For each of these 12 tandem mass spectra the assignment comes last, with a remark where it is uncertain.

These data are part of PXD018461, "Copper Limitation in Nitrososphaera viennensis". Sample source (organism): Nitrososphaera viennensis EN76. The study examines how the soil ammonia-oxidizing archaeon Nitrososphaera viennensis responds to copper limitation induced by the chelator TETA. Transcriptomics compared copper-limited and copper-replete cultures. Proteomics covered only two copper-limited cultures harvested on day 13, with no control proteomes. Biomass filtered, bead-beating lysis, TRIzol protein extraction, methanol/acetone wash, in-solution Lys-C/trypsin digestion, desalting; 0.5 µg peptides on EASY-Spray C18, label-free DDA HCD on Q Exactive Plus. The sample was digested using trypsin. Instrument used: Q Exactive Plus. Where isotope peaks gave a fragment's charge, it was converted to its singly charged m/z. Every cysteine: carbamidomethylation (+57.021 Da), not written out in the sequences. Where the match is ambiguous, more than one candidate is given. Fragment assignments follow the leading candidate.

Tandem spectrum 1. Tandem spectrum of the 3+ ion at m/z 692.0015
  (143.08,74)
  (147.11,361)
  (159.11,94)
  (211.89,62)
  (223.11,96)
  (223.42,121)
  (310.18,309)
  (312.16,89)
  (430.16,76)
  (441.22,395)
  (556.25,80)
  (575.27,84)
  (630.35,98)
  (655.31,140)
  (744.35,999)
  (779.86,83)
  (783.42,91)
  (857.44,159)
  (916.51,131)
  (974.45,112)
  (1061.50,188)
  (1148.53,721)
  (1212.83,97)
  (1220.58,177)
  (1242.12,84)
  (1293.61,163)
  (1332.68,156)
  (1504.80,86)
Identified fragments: nothing assigned
ID: unidentified

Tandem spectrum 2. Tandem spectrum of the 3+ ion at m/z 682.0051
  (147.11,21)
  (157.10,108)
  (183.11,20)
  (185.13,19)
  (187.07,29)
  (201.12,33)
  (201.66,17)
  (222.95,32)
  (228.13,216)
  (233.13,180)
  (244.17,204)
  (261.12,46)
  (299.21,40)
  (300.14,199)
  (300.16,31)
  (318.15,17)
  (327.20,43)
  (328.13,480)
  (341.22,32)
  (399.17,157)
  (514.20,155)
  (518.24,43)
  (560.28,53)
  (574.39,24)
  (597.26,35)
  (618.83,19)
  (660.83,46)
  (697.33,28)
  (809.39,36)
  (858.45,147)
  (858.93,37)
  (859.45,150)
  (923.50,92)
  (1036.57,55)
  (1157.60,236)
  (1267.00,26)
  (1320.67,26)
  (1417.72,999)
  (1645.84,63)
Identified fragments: nothing assigned
ID: unknown

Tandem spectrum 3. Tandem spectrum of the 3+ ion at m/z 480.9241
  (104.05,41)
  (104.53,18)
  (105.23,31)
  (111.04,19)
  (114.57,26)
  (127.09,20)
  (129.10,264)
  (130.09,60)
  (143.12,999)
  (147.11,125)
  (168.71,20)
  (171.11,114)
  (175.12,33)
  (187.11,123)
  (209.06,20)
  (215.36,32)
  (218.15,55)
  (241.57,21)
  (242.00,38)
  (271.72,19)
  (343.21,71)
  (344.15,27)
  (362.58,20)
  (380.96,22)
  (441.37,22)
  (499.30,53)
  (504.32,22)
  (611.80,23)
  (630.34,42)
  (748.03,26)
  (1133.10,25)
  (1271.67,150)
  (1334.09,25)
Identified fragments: nothing assigned
ID: none found

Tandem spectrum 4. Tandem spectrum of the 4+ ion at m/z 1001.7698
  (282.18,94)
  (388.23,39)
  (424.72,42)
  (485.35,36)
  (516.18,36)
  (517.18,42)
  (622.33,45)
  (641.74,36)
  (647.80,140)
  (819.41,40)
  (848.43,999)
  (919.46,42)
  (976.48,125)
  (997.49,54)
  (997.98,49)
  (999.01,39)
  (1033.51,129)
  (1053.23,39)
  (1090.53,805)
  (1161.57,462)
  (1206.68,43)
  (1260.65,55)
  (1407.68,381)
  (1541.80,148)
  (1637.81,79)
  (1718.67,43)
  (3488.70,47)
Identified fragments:
388.23	y4
622.33	y6
848.43	y8
424.72	y8²⁺
919.46	y9
976.48	y10
1033.51	y11
1090.53	y12
1161.57	y13
1260.65	y14
1541.80	y17
647.80	b12²⁺
1407.68	b13
1637.81	b15
819.41	b15²⁺
997.49	b18²⁺
282.18	internal-PAI
ID: VVDEADRSVHDALMVAK(ac)DVLEKPAIVAGGGAPEAYAAAR (confidence 65%); alternatively VVDEADRSVHDALMVAKDVLEK(ac)PAIVAGGGAPEAYAAAR (confidence 20%)

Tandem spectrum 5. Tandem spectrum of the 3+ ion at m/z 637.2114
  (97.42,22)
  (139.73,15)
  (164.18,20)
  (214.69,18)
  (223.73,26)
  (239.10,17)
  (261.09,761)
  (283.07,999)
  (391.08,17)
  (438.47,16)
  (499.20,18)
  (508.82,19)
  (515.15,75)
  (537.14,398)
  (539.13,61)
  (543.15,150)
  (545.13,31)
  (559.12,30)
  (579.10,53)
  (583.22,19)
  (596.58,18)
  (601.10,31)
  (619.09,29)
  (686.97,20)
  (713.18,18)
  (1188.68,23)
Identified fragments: nothing assigned
ID: unidentified

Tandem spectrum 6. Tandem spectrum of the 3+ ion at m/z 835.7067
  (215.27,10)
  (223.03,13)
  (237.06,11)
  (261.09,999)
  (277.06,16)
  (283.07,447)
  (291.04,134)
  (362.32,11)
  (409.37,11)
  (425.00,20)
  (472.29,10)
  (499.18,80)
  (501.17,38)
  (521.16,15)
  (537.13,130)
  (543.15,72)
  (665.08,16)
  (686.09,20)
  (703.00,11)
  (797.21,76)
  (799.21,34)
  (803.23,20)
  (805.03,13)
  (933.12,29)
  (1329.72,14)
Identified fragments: nothing assigned
ID: unidentified

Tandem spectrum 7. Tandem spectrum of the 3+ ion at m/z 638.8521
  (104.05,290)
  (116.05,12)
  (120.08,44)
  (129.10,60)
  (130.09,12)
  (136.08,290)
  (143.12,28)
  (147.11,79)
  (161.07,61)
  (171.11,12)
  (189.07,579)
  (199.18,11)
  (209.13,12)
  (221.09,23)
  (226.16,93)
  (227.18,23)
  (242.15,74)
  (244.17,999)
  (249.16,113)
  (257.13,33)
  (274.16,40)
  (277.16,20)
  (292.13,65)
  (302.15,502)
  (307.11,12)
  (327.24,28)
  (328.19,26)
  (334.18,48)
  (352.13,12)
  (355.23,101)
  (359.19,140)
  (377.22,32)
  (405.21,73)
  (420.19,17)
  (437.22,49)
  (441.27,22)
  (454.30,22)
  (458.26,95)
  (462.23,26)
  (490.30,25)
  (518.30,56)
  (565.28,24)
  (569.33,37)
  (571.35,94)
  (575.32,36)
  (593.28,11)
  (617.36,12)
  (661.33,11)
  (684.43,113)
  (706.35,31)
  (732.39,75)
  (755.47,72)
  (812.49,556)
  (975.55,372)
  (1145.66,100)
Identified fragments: nothing assigned
ID: unknown

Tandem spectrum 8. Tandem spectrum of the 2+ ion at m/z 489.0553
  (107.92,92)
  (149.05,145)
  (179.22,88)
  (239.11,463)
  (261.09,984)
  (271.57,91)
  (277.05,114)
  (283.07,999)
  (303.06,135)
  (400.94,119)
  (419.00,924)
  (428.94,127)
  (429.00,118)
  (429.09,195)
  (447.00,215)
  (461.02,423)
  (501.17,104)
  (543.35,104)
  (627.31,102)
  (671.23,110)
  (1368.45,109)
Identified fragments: nothing assigned
ID: unassigned

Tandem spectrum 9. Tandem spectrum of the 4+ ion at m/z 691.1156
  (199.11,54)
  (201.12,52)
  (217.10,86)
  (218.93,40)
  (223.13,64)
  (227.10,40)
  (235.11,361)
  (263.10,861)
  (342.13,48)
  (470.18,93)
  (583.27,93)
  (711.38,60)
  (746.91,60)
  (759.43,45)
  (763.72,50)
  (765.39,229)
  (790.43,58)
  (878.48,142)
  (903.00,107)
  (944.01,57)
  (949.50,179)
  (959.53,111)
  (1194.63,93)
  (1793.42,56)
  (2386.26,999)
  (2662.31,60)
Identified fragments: nothing assigned
ID: unassigned

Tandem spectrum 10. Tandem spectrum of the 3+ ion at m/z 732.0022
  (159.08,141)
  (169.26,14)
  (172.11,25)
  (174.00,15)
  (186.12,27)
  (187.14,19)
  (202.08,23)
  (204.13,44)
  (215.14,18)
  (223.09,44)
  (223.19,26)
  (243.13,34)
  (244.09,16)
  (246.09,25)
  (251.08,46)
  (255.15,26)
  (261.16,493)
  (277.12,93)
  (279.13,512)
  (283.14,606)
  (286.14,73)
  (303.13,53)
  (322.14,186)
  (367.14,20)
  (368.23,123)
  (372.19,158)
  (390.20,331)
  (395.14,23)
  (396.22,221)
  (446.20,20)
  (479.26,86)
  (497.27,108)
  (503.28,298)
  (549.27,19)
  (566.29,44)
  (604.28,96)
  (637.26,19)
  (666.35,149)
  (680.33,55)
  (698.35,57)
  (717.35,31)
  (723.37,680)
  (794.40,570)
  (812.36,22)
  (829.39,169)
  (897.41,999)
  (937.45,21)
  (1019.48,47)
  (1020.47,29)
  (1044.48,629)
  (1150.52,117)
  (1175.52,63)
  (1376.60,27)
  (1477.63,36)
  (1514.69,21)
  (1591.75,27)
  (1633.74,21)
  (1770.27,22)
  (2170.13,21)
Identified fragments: nothing assigned
ID: unknown

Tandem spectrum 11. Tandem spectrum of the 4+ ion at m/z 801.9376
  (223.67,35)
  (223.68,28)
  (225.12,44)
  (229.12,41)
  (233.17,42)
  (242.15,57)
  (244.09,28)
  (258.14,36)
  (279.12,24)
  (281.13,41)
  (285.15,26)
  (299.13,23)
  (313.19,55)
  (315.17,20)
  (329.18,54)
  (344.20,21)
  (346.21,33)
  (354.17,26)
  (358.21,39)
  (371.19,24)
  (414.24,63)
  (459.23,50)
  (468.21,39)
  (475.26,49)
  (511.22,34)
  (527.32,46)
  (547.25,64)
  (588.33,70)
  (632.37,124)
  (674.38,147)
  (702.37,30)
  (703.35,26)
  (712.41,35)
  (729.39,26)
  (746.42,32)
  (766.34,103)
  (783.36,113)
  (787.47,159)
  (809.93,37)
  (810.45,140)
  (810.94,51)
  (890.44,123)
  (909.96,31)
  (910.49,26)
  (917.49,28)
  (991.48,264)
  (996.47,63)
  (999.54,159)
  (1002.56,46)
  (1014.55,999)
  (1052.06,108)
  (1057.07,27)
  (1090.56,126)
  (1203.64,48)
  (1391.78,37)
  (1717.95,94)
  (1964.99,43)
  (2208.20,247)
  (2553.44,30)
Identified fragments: nothing assigned
ID: no confident match

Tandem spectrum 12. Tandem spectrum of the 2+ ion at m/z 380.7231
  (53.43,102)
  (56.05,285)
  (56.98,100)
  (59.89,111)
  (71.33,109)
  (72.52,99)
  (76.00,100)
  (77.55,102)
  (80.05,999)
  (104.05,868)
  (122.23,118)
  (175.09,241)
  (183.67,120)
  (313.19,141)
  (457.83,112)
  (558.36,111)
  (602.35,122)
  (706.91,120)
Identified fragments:
558.36	y5
175.09	a2
313.19	internal-AIQ
104.05	M immonium
ID: MAIQAVK (confidence 45%); alternatively something unlisted (confidence 55%)